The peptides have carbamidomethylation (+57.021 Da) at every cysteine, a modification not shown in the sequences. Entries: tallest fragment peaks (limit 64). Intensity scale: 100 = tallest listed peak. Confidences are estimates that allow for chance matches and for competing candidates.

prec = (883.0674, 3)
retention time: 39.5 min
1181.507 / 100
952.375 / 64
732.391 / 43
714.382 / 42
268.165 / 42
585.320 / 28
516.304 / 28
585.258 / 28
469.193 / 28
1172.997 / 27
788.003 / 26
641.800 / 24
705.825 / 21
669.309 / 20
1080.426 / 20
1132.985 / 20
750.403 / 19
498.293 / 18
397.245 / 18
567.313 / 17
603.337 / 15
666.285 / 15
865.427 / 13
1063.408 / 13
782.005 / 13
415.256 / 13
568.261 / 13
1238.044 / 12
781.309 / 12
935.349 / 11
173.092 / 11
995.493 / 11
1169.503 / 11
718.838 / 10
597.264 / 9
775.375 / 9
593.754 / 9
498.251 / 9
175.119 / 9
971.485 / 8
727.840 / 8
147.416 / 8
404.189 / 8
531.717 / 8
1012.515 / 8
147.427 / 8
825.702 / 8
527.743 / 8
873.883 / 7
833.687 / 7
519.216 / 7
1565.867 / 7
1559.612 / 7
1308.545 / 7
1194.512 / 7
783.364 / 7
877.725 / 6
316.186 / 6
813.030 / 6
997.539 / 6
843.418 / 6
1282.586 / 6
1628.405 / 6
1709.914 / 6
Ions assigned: 173.092 -> b2, 175.119 -> y1, 268.165 -> b3-H2O, 404.189 -> y3, 519.216 -> y4, 531.717 -> y9-H2O^2+, 597.264 -> y10^2+, 666.285 -> y5, 718.838 -> b14-H2O^2+, 727.840 -> b14^2+, 775.375 -> b15-H2O^2+, 781.309 -> y6, 825.702 -> y22^3+, 935.349 -> y8-NH3, 952.375 -> y8, 1063.408 -> y9-NH3, 1080.426 -> y9, 1132.985 -> y20^2+, 1172.997 -> y21-NH3^2+, 1181.507 -> y21^2+, 1238.044 -> y22^2+, 1308.545 -> y11
Peptide: ATLPPFMHNTGATDLQGNDFDNDR (confidence 0.99)
Precursor error: +1.3 ppm | Share of listed intensity explained: 42% | Bond coverage: 12 of 23 | Observed mass: 2646.180 Da

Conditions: Recorded for this sample: run type: standard. Fragmentation technique: HCD. Material: synthetic peptides.